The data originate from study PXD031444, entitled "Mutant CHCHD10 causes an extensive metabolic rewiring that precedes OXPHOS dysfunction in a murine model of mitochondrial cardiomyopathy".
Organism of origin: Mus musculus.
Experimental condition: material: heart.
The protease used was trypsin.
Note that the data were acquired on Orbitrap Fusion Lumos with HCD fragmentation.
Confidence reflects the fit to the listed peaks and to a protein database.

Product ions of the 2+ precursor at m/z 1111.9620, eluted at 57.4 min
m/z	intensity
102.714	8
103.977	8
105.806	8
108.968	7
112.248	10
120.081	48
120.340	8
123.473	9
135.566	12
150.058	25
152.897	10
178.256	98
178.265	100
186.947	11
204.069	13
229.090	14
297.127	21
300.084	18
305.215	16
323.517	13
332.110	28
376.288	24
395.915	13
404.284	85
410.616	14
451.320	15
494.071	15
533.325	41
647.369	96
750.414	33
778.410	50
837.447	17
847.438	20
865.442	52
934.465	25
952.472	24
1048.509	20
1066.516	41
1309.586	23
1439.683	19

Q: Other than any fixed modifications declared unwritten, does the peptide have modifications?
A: Yes. Reportable: a TMTpro tag on the N-terminus.

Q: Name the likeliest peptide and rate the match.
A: [TMTpro]-VENMSSNQDGNDSDEFM
Chance of being right: 99%

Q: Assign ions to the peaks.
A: 647.37 b3; 404.28 b1; 865.44 b5; 778.41 b4; 120.08 imm(F); 1066.52 b7; 533.33 b2; 750.41 a4; 332.11 int SDE; 934.47 b6-18; 150.06 y1; 952.47 b6; 376.29 a1; 297.13 y2; 1048.51 b7-18; 847.44 b5-18; 837.45 a5; 305.22 tag ion